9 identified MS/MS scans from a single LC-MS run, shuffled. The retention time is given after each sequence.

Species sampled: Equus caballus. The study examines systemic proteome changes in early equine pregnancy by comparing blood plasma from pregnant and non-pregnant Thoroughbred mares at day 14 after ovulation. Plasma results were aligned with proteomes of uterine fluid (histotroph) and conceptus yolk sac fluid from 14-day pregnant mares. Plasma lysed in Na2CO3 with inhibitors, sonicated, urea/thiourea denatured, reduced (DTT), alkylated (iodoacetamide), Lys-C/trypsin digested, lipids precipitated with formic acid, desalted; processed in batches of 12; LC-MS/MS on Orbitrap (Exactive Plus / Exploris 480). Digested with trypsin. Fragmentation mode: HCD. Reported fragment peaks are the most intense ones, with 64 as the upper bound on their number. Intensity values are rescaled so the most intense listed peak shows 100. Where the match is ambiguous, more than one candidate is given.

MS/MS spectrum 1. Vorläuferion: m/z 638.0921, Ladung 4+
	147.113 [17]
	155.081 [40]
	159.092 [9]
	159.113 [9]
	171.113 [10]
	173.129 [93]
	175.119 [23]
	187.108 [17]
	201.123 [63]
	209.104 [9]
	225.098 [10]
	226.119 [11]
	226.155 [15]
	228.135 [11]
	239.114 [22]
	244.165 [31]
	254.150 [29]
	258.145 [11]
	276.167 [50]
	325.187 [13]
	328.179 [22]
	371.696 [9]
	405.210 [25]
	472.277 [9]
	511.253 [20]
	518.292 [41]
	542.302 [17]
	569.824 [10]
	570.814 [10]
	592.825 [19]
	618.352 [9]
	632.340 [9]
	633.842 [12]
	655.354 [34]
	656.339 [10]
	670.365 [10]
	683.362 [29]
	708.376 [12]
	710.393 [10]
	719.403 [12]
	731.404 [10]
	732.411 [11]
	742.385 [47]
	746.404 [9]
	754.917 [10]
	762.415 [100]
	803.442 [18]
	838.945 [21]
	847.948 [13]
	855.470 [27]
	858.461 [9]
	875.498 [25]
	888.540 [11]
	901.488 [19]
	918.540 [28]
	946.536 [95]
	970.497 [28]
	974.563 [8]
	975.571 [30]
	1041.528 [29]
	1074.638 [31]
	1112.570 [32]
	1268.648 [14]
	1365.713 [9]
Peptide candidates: {"RLTLYDIAHTPGVAADLSHIETR": "near certain, 99%"}
Identified fragments: 762.415 (b6+), 946.536 (b8+), 173.129 (LS-CO internal), 201.123 (LS internal), 276.167 (y2+), 742.385 (y6+), 518.292 (y4+), 155.081 (PG internal), 655.354 (y5+), 1112.570 (y10+), 254.150 (PGV internal), 1041.528 (y9+), 683.362 (y13++), 970.497 (y8+), 918.540 (a8+), 855.470 (y7+), 405.210 (y3+), 875.498 (b7+), 175.119 (y1+), 328.179 (y5++), 239.114 (HT internal), 838.945 (b16-H2O++), 511.253 (PGVAAD internal), 592.825 (b10++), 542.302 (b9++), 325.187 (PGVA internal), 847.948 (b16++), 633.842 (p-NH3++++), 719.403 (b13++), 228.135 (GVA internal), 225.098 (SH internal), 171.113 (VA internal), 754.917 (b14++), 710.393 (b13-H2O++), 209.104 (AH internal), 371.696 (y6++), 1365.713 (y13+), 632.340 (b18+++), 746.404 (b14-NH3++)
Elution time: 80.7 minutes

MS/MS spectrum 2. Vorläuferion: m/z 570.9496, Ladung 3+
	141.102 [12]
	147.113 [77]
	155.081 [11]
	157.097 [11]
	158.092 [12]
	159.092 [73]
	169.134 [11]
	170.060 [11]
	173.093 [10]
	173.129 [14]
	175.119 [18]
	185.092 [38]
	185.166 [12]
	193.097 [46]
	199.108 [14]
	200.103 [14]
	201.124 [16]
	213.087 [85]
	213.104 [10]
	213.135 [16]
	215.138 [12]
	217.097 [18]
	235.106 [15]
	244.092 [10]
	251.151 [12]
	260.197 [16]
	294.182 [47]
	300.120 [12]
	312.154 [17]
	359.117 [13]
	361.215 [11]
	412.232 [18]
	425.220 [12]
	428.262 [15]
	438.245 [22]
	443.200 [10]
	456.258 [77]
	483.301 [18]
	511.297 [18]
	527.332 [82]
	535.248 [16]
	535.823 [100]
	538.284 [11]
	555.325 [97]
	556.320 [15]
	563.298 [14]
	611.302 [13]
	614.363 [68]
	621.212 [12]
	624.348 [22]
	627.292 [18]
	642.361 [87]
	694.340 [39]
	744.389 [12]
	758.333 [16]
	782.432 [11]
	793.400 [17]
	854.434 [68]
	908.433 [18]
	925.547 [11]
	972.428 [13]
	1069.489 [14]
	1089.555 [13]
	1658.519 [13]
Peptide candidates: {"RTPTVSPDVM[+15.9949]WMFK": "very likely, 95%"}
Identified fragments: 555.325 (b5+), 642.361 (b6+), 527.332 (a5+), 147.113 (y1+), 456.258 (b4+), 159.092 (immonium W), 614.363 (a6+), 854.434 (b8+), 294.182 (y2+), 694.340 (y5-CH4SO+), 438.245 (b4-H2O+), 624.348 (b6-H2O+), 908.433 (y7-CH4SO+), 312.154 (PDV internal), 758.333 (y5+), 535.248 (y8++), 428.262 (a4+), 1069.489 (y8+), 972.428 (y7+), 611.302 (y4+), 300.120 (SPD internal), 425.220 (y3+)
Elution time: 79.1 minutes

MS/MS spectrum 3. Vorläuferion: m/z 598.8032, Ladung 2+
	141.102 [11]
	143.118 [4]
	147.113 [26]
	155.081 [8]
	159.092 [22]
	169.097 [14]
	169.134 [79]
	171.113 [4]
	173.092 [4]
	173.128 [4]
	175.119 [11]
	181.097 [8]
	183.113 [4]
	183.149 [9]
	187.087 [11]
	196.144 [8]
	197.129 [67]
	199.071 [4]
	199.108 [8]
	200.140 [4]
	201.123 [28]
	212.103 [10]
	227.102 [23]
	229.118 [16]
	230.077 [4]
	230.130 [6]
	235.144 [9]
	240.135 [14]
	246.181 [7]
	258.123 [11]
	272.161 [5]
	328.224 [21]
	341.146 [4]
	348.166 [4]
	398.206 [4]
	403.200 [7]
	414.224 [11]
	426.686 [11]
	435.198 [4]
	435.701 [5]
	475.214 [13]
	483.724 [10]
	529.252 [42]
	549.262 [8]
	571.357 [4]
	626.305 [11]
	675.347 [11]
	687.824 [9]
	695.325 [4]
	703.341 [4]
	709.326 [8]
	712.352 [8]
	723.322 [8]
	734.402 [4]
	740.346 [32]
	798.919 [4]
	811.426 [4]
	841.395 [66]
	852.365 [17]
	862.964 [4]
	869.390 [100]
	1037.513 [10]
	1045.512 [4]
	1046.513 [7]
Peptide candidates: {"AWRDPNEPVL": "very likely, 90%"}
Identified fragments: 869.390 (b7+), 841.395 (a7+), 529.252 (b4+), 740.346 (b6+), 159.092 (immonium W), 328.224 (y3+), 852.365 (b7-NH3+), 475.214 (b8-NH3++), 258.123 (b2+), 426.686 (b7-NH3++), 414.224 (b3+), 626.305 (b5+), 483.724 (b8++), 712.352 (a6+), 723.322 (b6-NH3+), 230.130 (a2+), 435.701 (b7++ 13C), 435.198 (b7++), 341.146 (PNE internal)
Elution time: 56.9 minutes

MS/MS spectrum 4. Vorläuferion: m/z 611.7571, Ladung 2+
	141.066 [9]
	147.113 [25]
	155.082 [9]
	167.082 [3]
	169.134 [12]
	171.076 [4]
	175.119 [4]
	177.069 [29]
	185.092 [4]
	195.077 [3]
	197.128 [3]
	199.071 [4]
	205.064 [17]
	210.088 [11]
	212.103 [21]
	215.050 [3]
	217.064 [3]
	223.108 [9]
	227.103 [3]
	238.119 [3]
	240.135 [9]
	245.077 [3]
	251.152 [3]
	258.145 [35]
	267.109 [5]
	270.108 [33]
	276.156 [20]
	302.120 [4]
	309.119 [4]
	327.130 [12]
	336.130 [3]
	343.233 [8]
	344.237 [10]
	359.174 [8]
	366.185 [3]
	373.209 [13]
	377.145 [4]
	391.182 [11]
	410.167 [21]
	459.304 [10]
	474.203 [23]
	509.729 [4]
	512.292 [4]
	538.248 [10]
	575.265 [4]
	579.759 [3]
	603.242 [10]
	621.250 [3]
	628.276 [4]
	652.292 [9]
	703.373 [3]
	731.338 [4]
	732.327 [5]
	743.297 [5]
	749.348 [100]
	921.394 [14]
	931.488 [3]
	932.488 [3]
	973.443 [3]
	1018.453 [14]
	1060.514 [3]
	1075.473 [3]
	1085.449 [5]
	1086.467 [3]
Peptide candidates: {"M[+15.9949]GPGDPNFDEK": "near certain, 99%"}
Identified fragments: 749.348 (y6+), 258.145 (y2-H2O+), 270.108 (PGD internal), 177.069 (a2+), 147.113 (y1+), 474.203 (DPNF internal), 212.103 (PN internal), 410.167 (b5-CH4SO+), 276.156 (y2+), 205.064 (b2+), 921.394 (y8+), 1018.453 (y9+), 327.130 (DPN internal), 391.182 (y3+), 603.242 (p-NH3++), 538.248 (y4+), 652.292 (y5+), 141.066 (b2-CH4SO+), 155.082 (GP internal), 359.174 (PNF internal), 732.327 (y6-NH3+), 509.729 (y9++), 731.338 (y6-H2O+), 377.145 (NFD internal), 628.276 (PGDPNF internal), 302.120 (b3+), 238.119 (b3-CH4SO+), 1075.473 (y10+), 245.077 (DE internal), 579.759 (p-CH4SO++)
Elution time: 33.2 minutes

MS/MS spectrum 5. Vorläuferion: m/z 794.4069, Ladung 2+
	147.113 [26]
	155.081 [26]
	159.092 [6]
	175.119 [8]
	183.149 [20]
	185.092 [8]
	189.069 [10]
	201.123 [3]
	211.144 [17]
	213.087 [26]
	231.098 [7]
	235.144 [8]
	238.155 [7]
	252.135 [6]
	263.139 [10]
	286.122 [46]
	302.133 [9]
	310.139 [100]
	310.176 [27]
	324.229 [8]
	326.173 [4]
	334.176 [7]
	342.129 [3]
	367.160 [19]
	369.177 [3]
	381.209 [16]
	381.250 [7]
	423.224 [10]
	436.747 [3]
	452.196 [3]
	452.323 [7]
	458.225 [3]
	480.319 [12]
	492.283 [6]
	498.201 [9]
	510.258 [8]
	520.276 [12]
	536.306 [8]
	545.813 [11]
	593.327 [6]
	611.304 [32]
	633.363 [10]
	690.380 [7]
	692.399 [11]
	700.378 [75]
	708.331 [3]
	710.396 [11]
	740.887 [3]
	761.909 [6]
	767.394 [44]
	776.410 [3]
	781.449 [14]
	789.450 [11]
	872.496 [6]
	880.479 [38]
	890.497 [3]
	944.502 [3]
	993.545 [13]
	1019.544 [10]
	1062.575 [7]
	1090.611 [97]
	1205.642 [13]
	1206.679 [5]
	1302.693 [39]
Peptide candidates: {"MGPPDPILGVTEAYK": "near certain, 99%"}
Identified fragments: 310.139 (PPD internal), 1090.611 (y10+), 700.378 (y13++), 286.122 (b3+), 767.394 (y7+), 1302.693 (y12+), 880.479 (y8+), 611.304 (y5+), 310.176 (y2+), 155.081 (GP internal), 147.113 (y1+), 213.087 (PD internal), 183.149 (PI-CO internal), 367.160 (GPPD internal), 211.144 (PI internal), 381.209 (y3+), 1205.642 (y11+), 520.276 (PPDPI internal), 480.319 (PILGV internal), 545.813 (y10++), 423.224 (PDPI internal), 633.363 (PPDPIL internal), 189.069 (b2+), 302.133 (TEA internal), 498.201 (b5+), 324.229 (PIL internal), 510.258 (y4+), 536.306 (PDPIL internal), 185.092 (PD-CO internal), 231.098 (TE internal), 381.250 (PILG internal), 593.327 (PDPILG internal), 252.135 (GPP internal), 326.173 (DPI internal), 201.123 (VT internal), 708.331 (b7+)
Elution time: 80.3 minutes

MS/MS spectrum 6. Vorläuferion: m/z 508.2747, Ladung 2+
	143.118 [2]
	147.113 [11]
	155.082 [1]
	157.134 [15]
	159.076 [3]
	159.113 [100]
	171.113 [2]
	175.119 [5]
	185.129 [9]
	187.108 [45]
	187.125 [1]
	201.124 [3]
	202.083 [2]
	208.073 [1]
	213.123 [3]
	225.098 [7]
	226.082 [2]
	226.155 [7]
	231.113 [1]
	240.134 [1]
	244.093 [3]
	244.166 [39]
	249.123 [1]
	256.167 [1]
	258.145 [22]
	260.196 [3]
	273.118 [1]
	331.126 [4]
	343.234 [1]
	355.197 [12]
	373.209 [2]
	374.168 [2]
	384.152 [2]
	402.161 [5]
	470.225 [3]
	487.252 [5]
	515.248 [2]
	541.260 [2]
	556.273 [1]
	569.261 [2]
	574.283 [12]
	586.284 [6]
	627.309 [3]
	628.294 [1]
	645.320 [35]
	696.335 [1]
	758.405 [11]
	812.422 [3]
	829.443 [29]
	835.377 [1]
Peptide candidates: {"SVALASNEPK": "near certain, 99%"}
Identified fragments: 159.113 (a2+), 187.108 (b2+), 244.166 (y2+), 645.320 (y6+), 829.443 (y8+), 258.145 (b3+), 157.134 (AL-CO internal), 574.283 (y5+), 355.197 (y3-H2O+), 758.405 (y7+), 147.113 (y1+), 185.129 (AL internal), 226.155 (y2-H2O+), 402.161 (ASNE internal), 487.252 (y4+), 331.126 (SNE internal), 470.225 (y4-NH3+), 159.076 (AS internal), 244.093 (NE internal), 812.422 (y8-NH3+), 627.309 (y6-H2O+), 143.118 (VA-CO internal), 202.083 (SN internal), 226.082 (NE-H2O internal), 171.113 (VA internal), 373.209 (y3+), 240.134 (b3-H2O+), 556.273 (y5-H2O+), 628.294 (y6-NH3+), 256.167 (ALA internal), 273.118 (ASN internal)
Elution time: 27.9 minutes

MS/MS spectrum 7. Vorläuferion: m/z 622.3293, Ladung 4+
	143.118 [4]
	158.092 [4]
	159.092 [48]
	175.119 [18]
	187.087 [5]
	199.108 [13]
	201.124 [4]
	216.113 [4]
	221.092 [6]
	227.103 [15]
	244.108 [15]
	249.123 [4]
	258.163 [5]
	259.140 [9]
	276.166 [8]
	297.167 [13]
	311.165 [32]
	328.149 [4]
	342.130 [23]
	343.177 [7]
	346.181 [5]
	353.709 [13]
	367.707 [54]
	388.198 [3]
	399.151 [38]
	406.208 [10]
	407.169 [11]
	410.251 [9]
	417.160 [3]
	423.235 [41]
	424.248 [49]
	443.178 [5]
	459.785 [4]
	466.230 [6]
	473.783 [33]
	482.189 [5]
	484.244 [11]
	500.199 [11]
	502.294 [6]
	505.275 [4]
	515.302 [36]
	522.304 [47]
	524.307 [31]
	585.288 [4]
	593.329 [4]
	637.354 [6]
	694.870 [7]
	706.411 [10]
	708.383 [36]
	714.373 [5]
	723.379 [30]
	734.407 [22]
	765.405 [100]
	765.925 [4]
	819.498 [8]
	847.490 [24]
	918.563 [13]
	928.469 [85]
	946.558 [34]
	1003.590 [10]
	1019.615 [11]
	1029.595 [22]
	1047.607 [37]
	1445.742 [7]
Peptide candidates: {"ARQGAHIIVTPEDGIYGWVFTR": "near certain, 99%"}
Identified fragments: 765.405 (y6+), 928.469 (y7+), 367.707 (b7++), 424.248 (b8++), 159.092 (immonium W), 522.304 (y4+), 423.235 (y3+), 399.151 (PEDG internal), 1047.607 (b10+), 515.302 (b10-H2O++), 708.383 (y5+), 946.558 (b9+), 473.783 (b9++), 311.165 (b6++), 524.307 (b10++), 723.379 (b14++), 847.490 (b8+), 342.130 (PED internal), 1029.595 (b10-H2O+), 734.407 (b7+), 175.119 (y1+), 244.108 (GW internal), 227.103 (PE internal), 199.108 (TP internal), 918.563 (a9+), 407.169 (YGW internal), 1019.615 (a10+), 706.411 (a7+), 406.208 (y3-NH3+), 259.140 (y2-NH3+), 276.166 (y2+), 819.498 (a8+), 343.177 (GWV internal), 694.870 (b13++), 1445.742 (b14+), 221.092 (YG internal), 637.354 (b12++), 443.178 (TPED internal), 714.373 (b14-H2O++), 346.181 (y5-NH3++), 505.275 (y4-NH3+), 158.092 (y1-NH3+), 328.149 (TPE internal), 201.124 (VT internal), 216.113 (GW-CO internal), 249.123 (FT internal)
Elution time: 86.4 minutes

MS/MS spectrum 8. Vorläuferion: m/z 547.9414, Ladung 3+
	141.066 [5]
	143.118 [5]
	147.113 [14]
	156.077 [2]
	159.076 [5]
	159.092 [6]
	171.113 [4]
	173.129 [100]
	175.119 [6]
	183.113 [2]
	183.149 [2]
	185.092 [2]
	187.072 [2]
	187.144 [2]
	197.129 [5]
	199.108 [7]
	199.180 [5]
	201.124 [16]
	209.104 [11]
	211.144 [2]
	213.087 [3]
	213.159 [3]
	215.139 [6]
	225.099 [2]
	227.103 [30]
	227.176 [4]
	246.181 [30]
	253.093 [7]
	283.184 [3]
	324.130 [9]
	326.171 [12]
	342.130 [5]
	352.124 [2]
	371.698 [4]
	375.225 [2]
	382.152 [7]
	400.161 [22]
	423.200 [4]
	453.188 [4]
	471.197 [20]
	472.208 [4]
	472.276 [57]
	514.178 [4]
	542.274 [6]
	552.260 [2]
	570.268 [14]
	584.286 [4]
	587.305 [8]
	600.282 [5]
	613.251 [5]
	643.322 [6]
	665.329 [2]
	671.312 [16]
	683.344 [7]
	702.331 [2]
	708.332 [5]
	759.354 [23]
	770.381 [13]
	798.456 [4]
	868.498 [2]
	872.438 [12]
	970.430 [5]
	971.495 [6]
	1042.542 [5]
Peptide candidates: {"SLFDHAVLGDDPEVK": "near certain, 99%"}
Identified fragments: 173.129 (a2+), 472.276 (y4+), 246.181 (y2+), 227.103 (PE internal), 759.354 (y7+), 400.161 (FDH internal), 471.197 (FDHA internal), 671.312 (b6+), 201.124 (b2+), 147.113 (y1+), 770.381 (b7+), 872.438 (y8+), 326.171 (PEV internal), 209.104 (HA internal), 324.130 (DHA internal), 587.305 (y5+), 199.108 (PE-CO internal), 253.093 (DH internal), 643.322 (a6+), 342.130 (DPE internal), 143.118 (AV-CO internal), 600.282 (b5+), 1042.542 (y10+), 423.200 (DHAV internal), 171.113 (AV internal), 213.159 (VL internal), 213.087 (DP internal), 185.092 (DP-CO internal), 225.099 (DH-CO internal), 702.331 (y6+), 375.225 (y3+), 183.113 (b2-H2O+)
Elution time: 68.4 minutes

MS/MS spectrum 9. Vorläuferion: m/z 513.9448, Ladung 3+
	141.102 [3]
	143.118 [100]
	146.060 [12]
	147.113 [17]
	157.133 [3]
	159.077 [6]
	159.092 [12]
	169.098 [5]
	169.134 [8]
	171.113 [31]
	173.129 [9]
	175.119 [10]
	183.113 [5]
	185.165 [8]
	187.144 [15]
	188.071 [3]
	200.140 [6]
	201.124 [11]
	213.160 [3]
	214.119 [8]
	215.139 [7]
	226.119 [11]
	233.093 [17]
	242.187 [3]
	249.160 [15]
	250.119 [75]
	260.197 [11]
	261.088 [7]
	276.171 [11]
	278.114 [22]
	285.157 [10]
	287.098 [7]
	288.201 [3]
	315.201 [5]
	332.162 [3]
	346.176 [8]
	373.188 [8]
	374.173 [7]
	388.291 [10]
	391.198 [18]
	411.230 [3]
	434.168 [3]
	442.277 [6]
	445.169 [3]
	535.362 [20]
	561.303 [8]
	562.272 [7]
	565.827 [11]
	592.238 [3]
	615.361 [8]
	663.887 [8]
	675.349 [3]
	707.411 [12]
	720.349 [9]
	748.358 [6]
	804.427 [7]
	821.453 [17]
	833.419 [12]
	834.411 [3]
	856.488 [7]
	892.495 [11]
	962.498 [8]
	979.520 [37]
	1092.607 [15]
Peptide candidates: {"AVNYLSANGDFKIK": "near certain, 99%"}
Identified fragments: 143.118 (a2+), 250.119 (NY-CO internal), 979.520 (y9+), 171.113 (b2+), 278.114 (NY internal), 535.362 (y4+), 391.198 (NYL internal), 147.113 (y1+), 821.453 (y7+), 1092.607 (y10+), 707.411 (y6+), 833.419 (b8+), 201.124 (LS internal), 892.495 (y8+), 276.171 (FK internal), 260.197 (y2+), 388.291 (y3+), 285.157 (b3+), 173.129 (LS-CO internal), 962.498 (y9-NH3+), 214.119 (VN internal), 561.303 (b5+), 287.098 (NGD internal), 804.427 (y7-NH3+), 159.077 (SA internal), 183.113 (LS-H2O internal), 411.230 (y7++), 242.187 (y2-H2O+), 434.168 (NGDF internal)
Elution time: 59.3 minutes